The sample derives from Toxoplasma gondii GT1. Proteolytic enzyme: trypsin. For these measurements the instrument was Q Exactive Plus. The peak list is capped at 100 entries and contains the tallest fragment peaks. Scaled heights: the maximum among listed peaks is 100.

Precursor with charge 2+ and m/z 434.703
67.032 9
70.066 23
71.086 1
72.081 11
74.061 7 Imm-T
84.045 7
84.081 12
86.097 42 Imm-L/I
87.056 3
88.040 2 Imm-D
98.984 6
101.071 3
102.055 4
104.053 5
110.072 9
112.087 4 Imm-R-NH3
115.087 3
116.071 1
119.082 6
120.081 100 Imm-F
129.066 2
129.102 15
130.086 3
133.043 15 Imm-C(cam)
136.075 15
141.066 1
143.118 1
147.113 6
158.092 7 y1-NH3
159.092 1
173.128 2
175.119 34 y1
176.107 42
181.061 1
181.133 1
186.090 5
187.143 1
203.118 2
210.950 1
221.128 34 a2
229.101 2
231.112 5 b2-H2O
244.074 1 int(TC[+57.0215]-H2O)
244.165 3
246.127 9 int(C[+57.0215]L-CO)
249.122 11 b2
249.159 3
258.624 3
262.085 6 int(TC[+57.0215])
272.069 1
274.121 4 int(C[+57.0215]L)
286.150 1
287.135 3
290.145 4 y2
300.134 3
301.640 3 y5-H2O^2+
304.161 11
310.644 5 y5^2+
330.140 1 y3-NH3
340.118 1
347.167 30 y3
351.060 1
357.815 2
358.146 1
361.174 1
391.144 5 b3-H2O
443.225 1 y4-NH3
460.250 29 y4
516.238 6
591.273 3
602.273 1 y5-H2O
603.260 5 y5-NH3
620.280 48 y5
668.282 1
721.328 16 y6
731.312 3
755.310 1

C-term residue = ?
R, arginine.

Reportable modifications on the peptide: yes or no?
Yes. To report: carbamidomethylation on C3.

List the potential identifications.
FTC[+57.0215]LGDR, near certain

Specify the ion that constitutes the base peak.
The peak at m/z 120.081 is the ion Imm-F, which here means the immonium ion of phenylalanine.

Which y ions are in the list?
y1, y2, y3, y4, y5 and y6.

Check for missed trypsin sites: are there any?
No missed sites.

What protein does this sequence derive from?
Mitochondrial association factor 1 form a1 (MAF1a1, A0A193AUK9), residues 167 to 173 (not unique: other genes encoding it, 1).